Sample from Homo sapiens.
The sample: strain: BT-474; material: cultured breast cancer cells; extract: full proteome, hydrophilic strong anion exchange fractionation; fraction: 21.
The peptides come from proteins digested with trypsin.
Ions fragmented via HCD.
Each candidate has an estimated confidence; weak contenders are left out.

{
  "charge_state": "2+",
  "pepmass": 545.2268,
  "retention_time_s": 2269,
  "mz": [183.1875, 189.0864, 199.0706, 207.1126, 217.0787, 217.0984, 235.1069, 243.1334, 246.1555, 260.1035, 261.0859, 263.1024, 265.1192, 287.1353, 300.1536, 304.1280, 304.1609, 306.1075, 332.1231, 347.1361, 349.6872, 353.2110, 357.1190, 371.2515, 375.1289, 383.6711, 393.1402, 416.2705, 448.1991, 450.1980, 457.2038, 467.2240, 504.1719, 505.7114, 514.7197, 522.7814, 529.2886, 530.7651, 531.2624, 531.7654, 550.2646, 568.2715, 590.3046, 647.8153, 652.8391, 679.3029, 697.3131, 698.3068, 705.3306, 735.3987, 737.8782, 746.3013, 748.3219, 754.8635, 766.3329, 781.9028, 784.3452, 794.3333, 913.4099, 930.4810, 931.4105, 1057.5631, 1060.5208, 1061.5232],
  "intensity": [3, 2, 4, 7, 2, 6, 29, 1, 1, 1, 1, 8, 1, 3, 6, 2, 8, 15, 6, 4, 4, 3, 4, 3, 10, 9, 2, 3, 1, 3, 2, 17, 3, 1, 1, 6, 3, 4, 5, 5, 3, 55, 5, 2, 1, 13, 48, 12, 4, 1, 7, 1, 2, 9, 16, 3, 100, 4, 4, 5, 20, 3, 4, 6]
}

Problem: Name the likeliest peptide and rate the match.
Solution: (+43.01)-DFSETYER - secure

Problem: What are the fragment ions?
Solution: 207.11 is int(FS-CO); 217.10 is int(FS-H2O); 235.11 is int(FS); 265.12 is int(TY); 287.14 is y2-NH3; 304.16 is y2; 306.11 is b2; 375.13 is b3-H2O; 383.67 is y6-H2O^2+; 393.14 is b3; 450.20 is y3-NH3; 457.20 is y7-H2O^2+; 467.22 is y3; 504.17 is b4-H2O; 550.26 is y4-H2O; 568.27 is y4; 679.30 is y5-H2O; 697.31 is y5; 766.33 is y6-H2O; 784.35 is y6; 913.41 is y7-H2O; 931.41 is y7

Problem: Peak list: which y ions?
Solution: y2, y3, y4, y5, y6 and y7.

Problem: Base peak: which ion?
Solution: Ion y6 is the peak at m/z 784.3452: the last 6 residues (SETYER), charge 1+.

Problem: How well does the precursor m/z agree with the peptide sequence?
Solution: The calculated value is m/z 545.2278, and the resulting error is -1.9 ppm.